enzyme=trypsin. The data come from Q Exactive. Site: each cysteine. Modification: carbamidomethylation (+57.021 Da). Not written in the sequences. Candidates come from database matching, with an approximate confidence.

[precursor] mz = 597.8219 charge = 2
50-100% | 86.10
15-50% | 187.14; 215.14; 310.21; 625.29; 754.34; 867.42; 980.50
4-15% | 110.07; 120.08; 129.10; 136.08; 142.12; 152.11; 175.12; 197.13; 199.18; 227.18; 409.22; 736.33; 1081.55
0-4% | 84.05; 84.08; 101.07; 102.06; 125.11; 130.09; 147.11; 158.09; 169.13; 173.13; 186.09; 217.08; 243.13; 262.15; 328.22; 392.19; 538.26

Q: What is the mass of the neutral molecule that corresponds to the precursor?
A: 1193.629 Da, which is the difference m/z − 1.00728 multiplied by 2.

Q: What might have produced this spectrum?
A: LTILESEFSR
Estimated probability: 99%
Competing matches: nothing close

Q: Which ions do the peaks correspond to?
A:
y1 175.12
y2 262.15
y3 409.22
y4 538.26
y5 625.29
y6 754.34
y7 867.42
y8 980.50
y9 1081.55
b2 215.14
b3 328.22
y1-NH3 158.09
y3-NH3 392.19
y6-H2O 736.33
b2-H2O 197.13
b3-H2O 310.21
a2 187.14
internal-IL-CO 199.18
internal-ES 217.08
internal-IL 227.18
internal-LE 243.13
immonium E-H2O 84.05
immonium L/I 86.10
immonium E 102.06
immonium F 120.08

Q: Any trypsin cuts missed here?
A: The peptide contains none.

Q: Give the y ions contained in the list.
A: y1, y2, y3, y4, y5, y6, y7, y8 and y9.

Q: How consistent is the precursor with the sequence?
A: The calculated m/z equals 597.8219; accordingly, the error equals 0.0 ppm.